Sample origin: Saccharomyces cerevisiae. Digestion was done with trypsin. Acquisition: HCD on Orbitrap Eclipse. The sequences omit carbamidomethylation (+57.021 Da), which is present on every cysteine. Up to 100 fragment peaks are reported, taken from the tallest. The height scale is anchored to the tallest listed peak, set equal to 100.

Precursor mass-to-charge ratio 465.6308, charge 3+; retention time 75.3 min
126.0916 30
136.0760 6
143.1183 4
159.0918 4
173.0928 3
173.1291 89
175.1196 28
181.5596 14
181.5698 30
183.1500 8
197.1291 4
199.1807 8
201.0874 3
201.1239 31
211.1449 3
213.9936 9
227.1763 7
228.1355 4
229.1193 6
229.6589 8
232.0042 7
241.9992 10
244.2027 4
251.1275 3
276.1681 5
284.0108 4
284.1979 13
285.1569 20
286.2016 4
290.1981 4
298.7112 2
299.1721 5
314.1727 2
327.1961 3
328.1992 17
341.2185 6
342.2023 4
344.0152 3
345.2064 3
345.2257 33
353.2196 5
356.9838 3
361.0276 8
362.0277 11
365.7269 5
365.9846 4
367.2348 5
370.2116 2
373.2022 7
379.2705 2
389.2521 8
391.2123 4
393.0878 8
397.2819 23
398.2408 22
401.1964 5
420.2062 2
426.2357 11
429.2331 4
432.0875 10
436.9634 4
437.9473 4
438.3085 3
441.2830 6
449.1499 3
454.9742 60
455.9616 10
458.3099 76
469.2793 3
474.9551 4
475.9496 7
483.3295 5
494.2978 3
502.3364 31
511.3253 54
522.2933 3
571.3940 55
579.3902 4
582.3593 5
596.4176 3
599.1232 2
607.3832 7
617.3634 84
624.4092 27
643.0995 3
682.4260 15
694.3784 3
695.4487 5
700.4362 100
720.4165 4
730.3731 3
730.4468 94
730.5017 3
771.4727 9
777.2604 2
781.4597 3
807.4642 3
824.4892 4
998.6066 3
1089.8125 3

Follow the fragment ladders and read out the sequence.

Since the precursor at m/z 465.6308 has charge 3+, its neutral mass is 1393.871 Da.

Beginning at water plus a proton (19.018), read the y ions from the C-terminus:
y1 175.1196: +156.1018 = R
y? 345.2257: +170.1061 = tentatively A + V, or G + L/I, order unknown
y? 458.3099: +113.0842 = L/I
y? 571.3940: +113.0841 = L/I
y? 700.4362: +129.0422 = E
y? 771.4727: +71.0365 = A
y? 998.6066: +227.1339 = tentatively A + R, or L/I + N, or Q + V, order unknown
The last y ion falls 396.27 short of MH+, which corresponds to an unread stretch

b ions read from the N-terminal end; the starting point is a proton (1.007):
b2 227.1763: +226.1690 = a gap consistent with L/I + L/I
b? 397.2819: +170.1056 = tentatively A + V, or G + L/I, order unknown
b? 511.3253: +114.0434 = N
b? 624.4092: +113.0839 = L/I
b? 695.4487: +71.0395 = A
b? 824.4892: +129.0405 = E

Partial sequence: (226.1690 Da)(170.1056 Da)NLAELL(170.1061 Da)R. Leu and Ile weigh the same, so both are written L.

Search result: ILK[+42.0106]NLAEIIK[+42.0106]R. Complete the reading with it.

IL weighs 226.168, for the gap of 226.1690.
K[+42.0106] weighs 170.106, for the gap of 170.1056.
K[+42.0106] weighs 170.106, for the gap of 170.1061.
Total: 1393.866 Da calculated, 1393.871 Da from the precursor.

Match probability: 90%
Explained peaks:
126.0916 Imm-K(ac)-NH3
143.1183 Imm-K(ac)
175.1196 y1
199.1807 a2
227.1763 b2
229.6589 y3++
286.2016 y4++
299.1721 NLA internal
314.1727 LAE internal
328.1992 y2-NH3
345.2257 y2
379.2705 b3-H2O
397.2819 b3
398.2408 LK[+42.0106]N internal
441.2830 y3-NH3
458.3099 y3
469.2793 K[+42.0106]NLA internal
483.3295 a4
494.2978 b4-NH3
511.3253 b4
571.3940 y4
596.4176 a5
607.3832 b5-NH3
624.4092 b5
682.4260 y5-H2O
695.4487 b6
700.4362 y5
771.4727 y6
807.4642 b7-NH3
824.4892 b7
998.6066 y8